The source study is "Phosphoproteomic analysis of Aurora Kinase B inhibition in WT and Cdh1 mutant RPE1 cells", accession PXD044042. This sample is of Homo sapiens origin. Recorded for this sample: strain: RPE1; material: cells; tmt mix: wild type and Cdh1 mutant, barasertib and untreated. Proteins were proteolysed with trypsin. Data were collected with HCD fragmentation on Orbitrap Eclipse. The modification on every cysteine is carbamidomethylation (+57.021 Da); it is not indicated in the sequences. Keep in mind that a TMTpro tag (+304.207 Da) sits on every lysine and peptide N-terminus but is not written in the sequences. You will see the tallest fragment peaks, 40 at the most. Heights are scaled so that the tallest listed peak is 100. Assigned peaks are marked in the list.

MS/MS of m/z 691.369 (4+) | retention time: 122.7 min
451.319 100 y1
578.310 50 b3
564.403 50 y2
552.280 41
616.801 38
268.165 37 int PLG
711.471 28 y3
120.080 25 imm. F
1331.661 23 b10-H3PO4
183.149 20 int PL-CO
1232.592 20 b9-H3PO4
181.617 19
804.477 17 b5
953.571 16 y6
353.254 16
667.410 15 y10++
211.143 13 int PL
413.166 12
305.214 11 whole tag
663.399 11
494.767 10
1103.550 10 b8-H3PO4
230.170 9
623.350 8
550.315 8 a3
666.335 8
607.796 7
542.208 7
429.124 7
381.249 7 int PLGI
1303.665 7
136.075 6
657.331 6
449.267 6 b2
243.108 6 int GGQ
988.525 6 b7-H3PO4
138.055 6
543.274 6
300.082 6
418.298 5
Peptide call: GSELLS(ph)DDEVPLGIGGQFLK
Reliability: confident, 99%
Molecular formula: C108[13C]14H199N24[15N]4O41P | Calculated monoisotopic mass: 2761.4436 Da | Backbone bonds with an ion: 8 of 19 | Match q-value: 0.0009 | Order taken from the database: G1-S2, S6-V10, P11-I14, G15-Q17